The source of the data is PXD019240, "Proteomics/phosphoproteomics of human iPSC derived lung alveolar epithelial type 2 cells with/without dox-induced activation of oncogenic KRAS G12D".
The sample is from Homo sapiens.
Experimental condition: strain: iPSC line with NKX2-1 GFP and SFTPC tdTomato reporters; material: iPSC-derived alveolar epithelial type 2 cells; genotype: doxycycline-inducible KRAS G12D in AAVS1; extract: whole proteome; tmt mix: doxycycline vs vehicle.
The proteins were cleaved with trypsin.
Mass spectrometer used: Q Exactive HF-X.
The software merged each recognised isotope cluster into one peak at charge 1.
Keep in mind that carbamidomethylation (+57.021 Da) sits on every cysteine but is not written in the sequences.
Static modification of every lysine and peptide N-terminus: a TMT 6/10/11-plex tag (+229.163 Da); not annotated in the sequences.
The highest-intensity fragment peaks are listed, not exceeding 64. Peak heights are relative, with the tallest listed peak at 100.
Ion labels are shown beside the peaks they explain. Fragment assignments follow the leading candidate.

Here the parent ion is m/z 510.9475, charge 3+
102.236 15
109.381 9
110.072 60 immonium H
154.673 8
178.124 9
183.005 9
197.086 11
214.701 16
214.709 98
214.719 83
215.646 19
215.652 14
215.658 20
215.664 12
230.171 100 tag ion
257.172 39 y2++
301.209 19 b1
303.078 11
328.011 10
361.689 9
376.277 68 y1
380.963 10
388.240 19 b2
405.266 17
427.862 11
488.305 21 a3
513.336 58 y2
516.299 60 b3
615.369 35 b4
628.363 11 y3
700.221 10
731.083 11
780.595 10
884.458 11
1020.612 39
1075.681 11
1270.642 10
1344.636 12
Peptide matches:
1) ASQVSNSDHK (0.99)
Chemical formula: C58[13C]8H109N17[15N]2O22 | Monoisotopic mass: 1529.8204 Da | Matched intensity: 49% | Bond coverage: 7 of 9 | From protein: N-terminal kinase-like protein (SCYL1, Q96KG9) | Protein positions: 675-684 | Organism: Homo sapiens | Neutral mass: 1529.821 Da